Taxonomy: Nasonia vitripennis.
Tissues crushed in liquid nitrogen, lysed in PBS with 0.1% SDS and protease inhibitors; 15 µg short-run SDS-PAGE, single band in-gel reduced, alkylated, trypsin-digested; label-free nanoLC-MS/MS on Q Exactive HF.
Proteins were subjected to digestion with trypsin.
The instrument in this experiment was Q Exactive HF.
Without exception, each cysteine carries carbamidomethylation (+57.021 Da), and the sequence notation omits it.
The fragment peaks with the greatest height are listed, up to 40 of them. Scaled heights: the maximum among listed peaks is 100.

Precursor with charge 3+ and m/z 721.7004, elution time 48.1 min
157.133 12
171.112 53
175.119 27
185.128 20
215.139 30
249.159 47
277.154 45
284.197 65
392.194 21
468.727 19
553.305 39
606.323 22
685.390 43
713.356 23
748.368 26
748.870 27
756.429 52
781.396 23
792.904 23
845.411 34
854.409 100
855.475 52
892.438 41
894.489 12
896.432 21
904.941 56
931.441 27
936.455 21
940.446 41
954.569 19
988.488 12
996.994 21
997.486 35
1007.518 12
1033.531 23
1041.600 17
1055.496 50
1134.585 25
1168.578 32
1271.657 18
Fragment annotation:
392.194,y3 +NMK
606.323,y5 +TL
1033.531,y9
1134.585,y10 +T
1271.657,y11 +H
748.368,y13^2 +HS
854.409,y15^2 +PD
904.941,y16^2 +T
940.446,y17^2 +A
996.994,y18^2 +L
171.112,b2 +GI
284.197,b3 +L
892.438,b9
845.411,y15-H2O^2
896.432,y16-NH3^2
931.441,y17-H2O^2
988.488,y18-NH3^2
157.133,internal-LA-CO
185.128,internal-LA
215.139,internal-TL
748.870,y13^2 isotope
Assignment: GILATPDHSHTGELQTLNMK
Confidence: very strong, 99%
Next best: none in contention
Mods: none
Formula: C92H151N27O31S
Monoisotopic mass: 2162.0790 Da
Error: +0.2 ppm
Matched intensity: 54%
Bond coverage: 10 of 19
Source protein: Isocitrate dehydrogenase [NAD] subunit, mitochondrial (A0A7M7QYD1)
Protein's organism: Nasonia vitripennis
Observed mass: 2162.079 Da
Stretches of unproven order: G1-I2, P6-D7, H8-S9, G12-Q15, T16-L17, N18-K20